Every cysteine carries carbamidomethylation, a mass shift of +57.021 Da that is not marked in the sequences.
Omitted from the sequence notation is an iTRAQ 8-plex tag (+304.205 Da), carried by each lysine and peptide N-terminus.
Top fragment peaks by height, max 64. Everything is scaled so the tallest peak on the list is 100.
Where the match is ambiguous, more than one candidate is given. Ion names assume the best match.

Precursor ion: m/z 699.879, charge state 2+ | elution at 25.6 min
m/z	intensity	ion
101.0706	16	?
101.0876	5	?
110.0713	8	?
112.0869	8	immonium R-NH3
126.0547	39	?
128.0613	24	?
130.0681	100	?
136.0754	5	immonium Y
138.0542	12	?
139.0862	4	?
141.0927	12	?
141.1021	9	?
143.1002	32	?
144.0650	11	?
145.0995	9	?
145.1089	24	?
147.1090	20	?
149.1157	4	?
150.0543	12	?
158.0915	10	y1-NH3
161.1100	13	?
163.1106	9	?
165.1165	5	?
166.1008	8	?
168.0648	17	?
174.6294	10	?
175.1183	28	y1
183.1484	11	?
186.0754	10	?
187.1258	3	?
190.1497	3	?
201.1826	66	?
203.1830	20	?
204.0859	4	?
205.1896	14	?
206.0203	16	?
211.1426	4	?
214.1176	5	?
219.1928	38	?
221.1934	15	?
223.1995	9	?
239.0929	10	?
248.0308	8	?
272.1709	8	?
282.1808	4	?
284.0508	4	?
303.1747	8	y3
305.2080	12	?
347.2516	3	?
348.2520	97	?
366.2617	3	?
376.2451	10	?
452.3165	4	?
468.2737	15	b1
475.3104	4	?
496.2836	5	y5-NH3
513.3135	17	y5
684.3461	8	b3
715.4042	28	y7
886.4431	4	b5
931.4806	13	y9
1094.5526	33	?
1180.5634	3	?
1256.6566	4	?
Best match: YTDTTPIAGR (confidence 0.90)
PTMs: only the fixed ones
Explained intensity: 15%
Backbone bonds with an ion: 5 of 9
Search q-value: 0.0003
Measured neutral mass: 1397.743 Da
Stretches of unproven order: T2-D3, P6-I7, A8-G9

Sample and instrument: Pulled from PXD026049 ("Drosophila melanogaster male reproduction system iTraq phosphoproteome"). Taxonomy: Drosophila melanogaster. The study asks how Wolbachia (wMel) infection changes the phosphoproteome of the male reproductive system of Drosophila melanogaster, in relation to spermatogenesis. Male reproductive systems from Wolbachia-infected flies and uninfected (Wolbachia-free) flies were compared in three biological replicates each using iTRAQ labelling and phosphopeptide enrichment. Experimental condition: material: male reproductive system (testis, accessory gland, ejaculatory duct, ejaculatory bulb); extract: TiO2 phosphopeptide enrichment; mixed conditions: Wolbachia wMel-infected and uninfected males, 3 replicates each. The protease used was trypsin. Fragmentation by HCD; spectra measured on Q Exactive HF.